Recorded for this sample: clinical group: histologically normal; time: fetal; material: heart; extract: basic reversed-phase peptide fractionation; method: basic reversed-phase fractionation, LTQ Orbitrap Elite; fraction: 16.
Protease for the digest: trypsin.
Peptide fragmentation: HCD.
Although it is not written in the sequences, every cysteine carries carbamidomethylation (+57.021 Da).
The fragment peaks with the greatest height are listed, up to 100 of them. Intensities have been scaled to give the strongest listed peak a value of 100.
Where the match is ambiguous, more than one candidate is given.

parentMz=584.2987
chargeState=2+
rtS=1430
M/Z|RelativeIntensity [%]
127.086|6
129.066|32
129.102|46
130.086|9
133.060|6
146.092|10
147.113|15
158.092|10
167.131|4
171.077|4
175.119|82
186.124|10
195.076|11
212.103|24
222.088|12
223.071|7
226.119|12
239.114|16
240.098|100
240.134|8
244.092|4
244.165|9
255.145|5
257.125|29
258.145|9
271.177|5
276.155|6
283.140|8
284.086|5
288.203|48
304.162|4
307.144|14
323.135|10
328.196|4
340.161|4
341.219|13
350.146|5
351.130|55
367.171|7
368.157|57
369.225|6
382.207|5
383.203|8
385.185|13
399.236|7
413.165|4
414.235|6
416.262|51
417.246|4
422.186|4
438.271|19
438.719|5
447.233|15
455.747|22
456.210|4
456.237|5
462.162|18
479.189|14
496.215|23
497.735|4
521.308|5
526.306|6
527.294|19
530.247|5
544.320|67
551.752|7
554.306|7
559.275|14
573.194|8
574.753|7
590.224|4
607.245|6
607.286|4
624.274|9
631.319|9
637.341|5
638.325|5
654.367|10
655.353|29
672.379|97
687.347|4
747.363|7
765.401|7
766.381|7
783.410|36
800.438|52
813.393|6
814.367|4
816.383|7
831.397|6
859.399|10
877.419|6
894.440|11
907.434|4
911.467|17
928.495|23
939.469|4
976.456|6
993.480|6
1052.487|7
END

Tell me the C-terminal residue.
Arginine, i.e. R.

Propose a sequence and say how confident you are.
- [Gln->pyro-Glu]-QQQQQQQLR, firm

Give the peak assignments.
y1-NH3 158.09; y1 175.12; a2 212.10; b2-H2O 222.09; b2-NH3 223.07; b2 240.10; internal-QQ 257.13; y2-NH3 271.18; y2 288.20; a3 340.16; b3-H2O 350.15; b3-NH3 351.13; b3 368.16; internal-QQQ 385.19; y3-NH3 399.24; y3 416.26; y7-NH3^2 456.24; b4-NH3 479.19; b4 496.22; y4-H2O 526.31; y4-NH3 527.29; y4 544.32; b5-NH3 607.25; b5 624.27; y5-NH3 655.35; y5 672.38; y6-NH3 783.41; y6 800.44; y7-NH3 911.47; y7 928.50; b8-NH3 976.46; b8 993.48

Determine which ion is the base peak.
The peak at m/z 240.098 is the ion b2, which here means the first 2 residues (QQ), charge 1+.

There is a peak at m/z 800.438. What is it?
The ion y6 accounts for m/z 800.438: the last 6 residues (QQQQLR), charge 1+.

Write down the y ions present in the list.
y1, y2, y3, y4, y5, y6 and y7.